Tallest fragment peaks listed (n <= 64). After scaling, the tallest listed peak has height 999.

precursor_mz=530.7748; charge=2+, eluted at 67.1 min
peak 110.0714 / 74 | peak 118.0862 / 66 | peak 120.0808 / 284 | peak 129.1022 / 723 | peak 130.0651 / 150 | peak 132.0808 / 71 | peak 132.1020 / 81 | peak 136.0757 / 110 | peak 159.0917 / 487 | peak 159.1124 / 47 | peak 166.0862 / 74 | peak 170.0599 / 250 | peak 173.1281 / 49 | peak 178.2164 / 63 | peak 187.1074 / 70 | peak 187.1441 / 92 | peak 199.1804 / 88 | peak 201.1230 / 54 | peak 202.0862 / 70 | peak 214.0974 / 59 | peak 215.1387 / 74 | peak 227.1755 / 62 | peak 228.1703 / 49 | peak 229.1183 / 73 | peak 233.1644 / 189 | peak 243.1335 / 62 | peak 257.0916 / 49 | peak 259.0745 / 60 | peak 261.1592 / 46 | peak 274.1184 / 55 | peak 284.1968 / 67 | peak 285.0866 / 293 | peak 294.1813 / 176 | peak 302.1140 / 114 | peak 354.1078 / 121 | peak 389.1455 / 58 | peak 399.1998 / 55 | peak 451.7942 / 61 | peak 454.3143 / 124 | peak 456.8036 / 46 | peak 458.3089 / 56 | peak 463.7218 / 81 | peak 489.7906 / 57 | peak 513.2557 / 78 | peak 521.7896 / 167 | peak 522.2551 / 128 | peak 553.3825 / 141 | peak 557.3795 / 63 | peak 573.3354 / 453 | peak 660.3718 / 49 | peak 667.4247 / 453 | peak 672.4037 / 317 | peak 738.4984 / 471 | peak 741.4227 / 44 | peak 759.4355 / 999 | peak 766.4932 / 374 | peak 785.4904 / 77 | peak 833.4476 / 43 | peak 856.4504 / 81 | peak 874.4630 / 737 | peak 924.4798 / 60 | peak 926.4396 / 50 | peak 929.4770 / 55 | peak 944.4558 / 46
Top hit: WDSVGRLEV [0.99]
Modified residues: none | Formula: C47H73N13O15 | Monoisotopic mass: 1059.5349 Da | Precursor mass error: +0.1 ppm | Bonds covered: 5 of 8 | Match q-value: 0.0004 | Protein: Hydroxymethylglutaryl-CoA synthase, mitochondrial (HMGCS2, P54868) | Residues: 121-129 | Taxon: Homo sapiens | Observed mass: 1059.535 Da | Stretches of unproven order: G5-E8
Fragment assignments:
118.09	y1+ +V
573.34	y5+
672.40	y6+ +V
759.44	y7+ +S
874.46	y8+ +D
302.11	b2+ +WD
389.15	b3+ +S
229.12	y2-H2O+
741.42	y7-H2O+
856.45	y8-H2O+
399.20	b7-NH3++
926.44	b8-NH3+
463.72	b8-NH3++
274.12	a2+
159.09	imm. W

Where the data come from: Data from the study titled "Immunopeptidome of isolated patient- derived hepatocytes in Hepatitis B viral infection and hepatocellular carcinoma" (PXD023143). Taxonomy: Homo sapiens. Sample conditions: extract: HLA-I bound peptides (immunoprecipitation). The peptides under study were measured in the absence of a protease digestion step. Fragment spectra were generated by HCD and measured on Orbitrap Fusion Lumos.